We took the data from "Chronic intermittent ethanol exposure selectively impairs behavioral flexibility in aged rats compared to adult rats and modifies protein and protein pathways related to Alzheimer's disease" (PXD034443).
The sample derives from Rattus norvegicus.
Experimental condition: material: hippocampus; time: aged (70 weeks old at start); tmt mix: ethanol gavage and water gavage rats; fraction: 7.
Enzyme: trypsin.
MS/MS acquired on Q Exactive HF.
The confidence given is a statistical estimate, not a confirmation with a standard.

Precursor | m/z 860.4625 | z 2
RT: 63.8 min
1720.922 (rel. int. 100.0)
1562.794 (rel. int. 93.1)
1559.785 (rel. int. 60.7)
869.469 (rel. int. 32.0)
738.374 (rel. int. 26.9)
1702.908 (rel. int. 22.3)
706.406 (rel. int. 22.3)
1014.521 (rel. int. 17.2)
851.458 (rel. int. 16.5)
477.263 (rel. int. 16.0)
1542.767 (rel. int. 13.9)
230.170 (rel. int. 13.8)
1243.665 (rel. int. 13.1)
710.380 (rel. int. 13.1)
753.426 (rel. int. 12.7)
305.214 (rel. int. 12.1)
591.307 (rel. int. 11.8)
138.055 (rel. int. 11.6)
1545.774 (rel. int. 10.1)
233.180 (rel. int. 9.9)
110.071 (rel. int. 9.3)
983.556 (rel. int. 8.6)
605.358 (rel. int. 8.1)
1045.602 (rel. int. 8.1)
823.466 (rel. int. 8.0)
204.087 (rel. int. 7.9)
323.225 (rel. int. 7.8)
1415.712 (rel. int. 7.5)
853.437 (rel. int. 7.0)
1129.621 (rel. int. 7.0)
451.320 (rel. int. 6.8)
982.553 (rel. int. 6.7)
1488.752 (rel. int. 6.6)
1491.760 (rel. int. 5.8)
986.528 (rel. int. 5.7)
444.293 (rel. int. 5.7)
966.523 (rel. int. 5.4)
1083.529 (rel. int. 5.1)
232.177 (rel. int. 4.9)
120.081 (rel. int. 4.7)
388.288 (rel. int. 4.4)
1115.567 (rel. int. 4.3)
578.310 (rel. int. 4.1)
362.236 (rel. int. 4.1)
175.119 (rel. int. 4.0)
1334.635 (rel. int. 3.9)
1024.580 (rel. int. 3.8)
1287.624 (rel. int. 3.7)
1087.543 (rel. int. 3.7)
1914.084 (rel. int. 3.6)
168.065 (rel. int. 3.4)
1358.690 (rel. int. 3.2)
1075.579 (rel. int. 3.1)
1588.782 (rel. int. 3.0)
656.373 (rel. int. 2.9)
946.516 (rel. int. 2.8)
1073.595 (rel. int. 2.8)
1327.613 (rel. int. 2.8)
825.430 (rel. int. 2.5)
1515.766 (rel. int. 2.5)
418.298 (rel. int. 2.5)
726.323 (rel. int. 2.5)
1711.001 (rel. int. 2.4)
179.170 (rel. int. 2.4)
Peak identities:
y5	869.469
b4	738.374
y4	706.406
b6	1014.521
b5	851.458
b2	477.263
y8	1243.665
a4	710.380
cleaved tag	305.214
b3	591.307
y3	605.358
a5	823.466
y7	1129.621
y1	451.320
y6	982.553
a6	986.528
Imm-F	120.081
b7	1115.567
b1	362.236
y9	1358.690
Suggested sequence: (+304.21)-GDNFLYTN(-17.03)GK(+304.21) (confidence 75%); or none of these (confidence 25%)